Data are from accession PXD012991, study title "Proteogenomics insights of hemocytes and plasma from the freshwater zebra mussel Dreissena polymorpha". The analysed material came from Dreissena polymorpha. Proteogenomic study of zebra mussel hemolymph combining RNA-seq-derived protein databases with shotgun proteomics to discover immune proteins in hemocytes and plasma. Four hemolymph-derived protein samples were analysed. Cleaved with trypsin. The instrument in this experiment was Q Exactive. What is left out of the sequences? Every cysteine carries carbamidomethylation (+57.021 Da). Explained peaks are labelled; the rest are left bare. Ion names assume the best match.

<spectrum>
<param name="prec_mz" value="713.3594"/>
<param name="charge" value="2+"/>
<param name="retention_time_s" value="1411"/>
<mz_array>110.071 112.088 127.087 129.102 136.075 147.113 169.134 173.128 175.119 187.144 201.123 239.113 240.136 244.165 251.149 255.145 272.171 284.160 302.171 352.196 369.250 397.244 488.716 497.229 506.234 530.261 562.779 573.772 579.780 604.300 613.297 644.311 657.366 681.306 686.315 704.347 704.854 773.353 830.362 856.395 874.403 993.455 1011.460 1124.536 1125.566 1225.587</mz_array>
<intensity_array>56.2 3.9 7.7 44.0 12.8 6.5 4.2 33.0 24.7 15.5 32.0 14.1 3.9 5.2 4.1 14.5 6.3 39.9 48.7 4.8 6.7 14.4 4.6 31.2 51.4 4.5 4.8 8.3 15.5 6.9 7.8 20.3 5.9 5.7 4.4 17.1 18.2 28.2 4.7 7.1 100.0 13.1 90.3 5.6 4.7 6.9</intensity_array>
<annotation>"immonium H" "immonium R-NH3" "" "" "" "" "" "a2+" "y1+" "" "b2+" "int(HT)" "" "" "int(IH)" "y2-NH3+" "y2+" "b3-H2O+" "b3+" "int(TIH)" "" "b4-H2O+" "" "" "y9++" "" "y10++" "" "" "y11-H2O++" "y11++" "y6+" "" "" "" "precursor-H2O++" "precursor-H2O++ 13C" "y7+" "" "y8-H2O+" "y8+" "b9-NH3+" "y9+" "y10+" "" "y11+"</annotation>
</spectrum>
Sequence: SLTIHTENNGSPR
Chance of being right: 0.99
PTMs: none | Molecular formula: C58H96N20O22 | Bonds covered: 8 of 12 | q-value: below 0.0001 | Source protein: Superoxide dismutase copper/zinc binding domain-containing protein (DPMN_165304, A0A9D4EWW4) | Neutral mass: 1424.704 Da | Order not shown by the fragments: S1-L2, N8-S11